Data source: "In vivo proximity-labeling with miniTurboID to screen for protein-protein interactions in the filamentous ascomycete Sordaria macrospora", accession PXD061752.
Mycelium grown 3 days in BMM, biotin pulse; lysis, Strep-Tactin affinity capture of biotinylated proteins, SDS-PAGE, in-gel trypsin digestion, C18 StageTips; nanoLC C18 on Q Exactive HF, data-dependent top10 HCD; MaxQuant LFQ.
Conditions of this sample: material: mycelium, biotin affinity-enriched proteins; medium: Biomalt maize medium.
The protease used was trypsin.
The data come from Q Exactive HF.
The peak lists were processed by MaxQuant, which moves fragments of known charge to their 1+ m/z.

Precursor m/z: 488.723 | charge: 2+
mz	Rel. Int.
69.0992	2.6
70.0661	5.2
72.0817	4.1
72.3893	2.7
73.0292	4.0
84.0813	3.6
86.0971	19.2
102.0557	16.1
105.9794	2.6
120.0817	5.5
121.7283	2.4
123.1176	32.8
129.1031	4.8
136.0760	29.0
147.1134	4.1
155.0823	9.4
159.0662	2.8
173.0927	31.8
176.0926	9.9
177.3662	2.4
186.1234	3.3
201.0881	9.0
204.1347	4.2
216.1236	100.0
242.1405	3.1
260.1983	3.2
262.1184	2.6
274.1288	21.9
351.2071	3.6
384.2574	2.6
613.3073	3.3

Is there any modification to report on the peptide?
None.

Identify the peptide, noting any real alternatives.
AEYFDFGK (high)

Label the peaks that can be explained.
[(84.0813, "immonium K-NH3"), (102.0557, "immonium E"), (120.0817, "immonium F"), (129.1031, "y1-H2O"), (136.0760, "immonium Y"), (147.1134, "y1"), (173.0927, "a2"), (186.1234, "y2-H2O"), (201.0881, "b2"), (204.1347, "y2"), (351.2071, "y3"), (613.3073, "y5")]

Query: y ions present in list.
y1, y2, y3 and y5.

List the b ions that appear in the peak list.
b2.